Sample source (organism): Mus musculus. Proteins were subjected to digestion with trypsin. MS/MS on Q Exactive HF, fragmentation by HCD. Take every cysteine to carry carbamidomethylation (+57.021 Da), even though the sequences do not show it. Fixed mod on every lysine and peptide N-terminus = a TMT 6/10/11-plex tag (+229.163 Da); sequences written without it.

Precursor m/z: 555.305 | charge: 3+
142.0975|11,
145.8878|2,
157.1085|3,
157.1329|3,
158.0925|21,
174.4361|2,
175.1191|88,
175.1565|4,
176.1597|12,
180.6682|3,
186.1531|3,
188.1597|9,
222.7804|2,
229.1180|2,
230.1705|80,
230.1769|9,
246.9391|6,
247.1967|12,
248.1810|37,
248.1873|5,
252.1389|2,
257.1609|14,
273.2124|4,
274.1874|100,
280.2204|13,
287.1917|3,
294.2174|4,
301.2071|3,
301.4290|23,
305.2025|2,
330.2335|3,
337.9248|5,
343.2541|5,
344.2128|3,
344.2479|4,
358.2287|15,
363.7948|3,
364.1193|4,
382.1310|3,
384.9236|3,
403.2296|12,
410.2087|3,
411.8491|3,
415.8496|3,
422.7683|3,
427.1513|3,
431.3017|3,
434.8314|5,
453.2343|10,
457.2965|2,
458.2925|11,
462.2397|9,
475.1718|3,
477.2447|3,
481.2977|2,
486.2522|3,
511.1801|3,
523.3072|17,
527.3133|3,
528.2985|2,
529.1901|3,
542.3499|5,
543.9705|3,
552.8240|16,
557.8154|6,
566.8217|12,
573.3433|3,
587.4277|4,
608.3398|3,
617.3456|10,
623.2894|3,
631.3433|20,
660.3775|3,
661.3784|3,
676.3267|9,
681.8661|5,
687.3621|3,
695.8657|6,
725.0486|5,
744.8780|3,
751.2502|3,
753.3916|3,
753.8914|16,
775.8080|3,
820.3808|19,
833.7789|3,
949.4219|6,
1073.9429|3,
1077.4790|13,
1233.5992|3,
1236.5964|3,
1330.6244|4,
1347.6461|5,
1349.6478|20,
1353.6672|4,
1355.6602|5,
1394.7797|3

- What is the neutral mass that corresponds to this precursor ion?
  (m/z − 1.00728) × 3 = 1662.893 Da.

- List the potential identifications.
  KQEGSGSEEVR
Confidence: near certain

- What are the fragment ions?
  m/z 157.1085: y1-18
m/z 158.0925: y1-17
m/z 175.1191: y1
m/z 229.1180: int. EV
m/z 230.1705: whole tag
m/z 257.1609: y2-17
m/z 274.1874: y2
m/z 294.2174: b1^2
m/z 403.2296: y3
m/z 422.7683: b3^2
m/z 523.3072: b6^2
m/z 557.8154: b7-18^2
m/z 566.8217: b7^2
m/z 587.4277: b1
m/z 631.3433: b8^2
m/z 676.3267: y6
m/z 695.8657: b9^2
m/z 820.3808: y8
m/z 949.4219: y9
m/z 1077.4790: y10

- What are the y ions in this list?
  y1, y2, y3, y6, y8, y9 and y10.

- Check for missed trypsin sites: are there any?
  No cut occurred after K1, so the count is 1.

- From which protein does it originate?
  Zinc finger protein 512B (Zfp512b, B7ZCR6), residues 437 to 447.

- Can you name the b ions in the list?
  b1, b3, b6, b7, b8 and b9.